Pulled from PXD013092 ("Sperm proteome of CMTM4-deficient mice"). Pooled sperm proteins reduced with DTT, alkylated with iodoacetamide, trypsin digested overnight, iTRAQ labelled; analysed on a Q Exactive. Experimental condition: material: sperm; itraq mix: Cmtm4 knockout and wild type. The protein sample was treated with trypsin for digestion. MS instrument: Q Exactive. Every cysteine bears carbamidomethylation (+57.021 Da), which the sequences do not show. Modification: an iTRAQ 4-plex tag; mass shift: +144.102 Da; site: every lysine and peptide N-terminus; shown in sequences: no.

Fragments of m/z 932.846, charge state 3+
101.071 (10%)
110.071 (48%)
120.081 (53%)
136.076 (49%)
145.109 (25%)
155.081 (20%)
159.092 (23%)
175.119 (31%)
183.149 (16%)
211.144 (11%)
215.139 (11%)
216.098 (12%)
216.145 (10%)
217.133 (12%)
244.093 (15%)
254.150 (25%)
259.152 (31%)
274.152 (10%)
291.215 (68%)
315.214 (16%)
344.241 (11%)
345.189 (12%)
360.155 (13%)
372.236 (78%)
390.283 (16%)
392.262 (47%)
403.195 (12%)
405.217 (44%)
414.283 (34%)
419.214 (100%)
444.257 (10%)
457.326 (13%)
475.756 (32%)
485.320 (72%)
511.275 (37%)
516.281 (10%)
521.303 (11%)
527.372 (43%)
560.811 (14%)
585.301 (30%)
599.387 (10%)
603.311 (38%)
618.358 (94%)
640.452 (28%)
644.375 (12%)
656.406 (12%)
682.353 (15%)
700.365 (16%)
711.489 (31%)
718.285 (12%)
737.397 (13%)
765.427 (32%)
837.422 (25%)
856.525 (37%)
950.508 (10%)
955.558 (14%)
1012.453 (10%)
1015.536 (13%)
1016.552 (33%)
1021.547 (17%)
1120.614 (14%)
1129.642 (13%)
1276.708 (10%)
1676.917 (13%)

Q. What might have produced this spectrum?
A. {"EEISPHLAVPGVFFICPLTGVTLR": 0.99}

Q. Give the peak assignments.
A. 110.071 [imm(H)], 120.081 [imm(F)], 145.109 [whole tag], 175.119 [y1], 254.150 [int(VPG)], 274.152 [b1], 403.195 [b2], 419.214 [b6++], 475.756 [b7++], 511.275 [b8++], 516.281 [b3], 560.811 [b9++], 585.301 [b4-H2O], 603.311 [b4], 682.353 [b5-H2O], 700.365 [b5], 837.422 [b6], 856.525 [y8], 950.508 [b7], 1016.552 [y9], 1021.547 [b8], 1120.614 [b9], 1129.642 [y10], 1276.708 [y11], 1676.917 [y15]

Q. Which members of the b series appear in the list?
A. b1, b2, b3, b4, b5, b6, b7, b8 and b9.

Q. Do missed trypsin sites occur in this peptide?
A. There are none.

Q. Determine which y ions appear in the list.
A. y1, y8, y9, y10, y11 and y15.

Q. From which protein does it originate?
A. UBX domain-containing protein 6 (Ubxn6, Q99PL6), residues 110 to 133.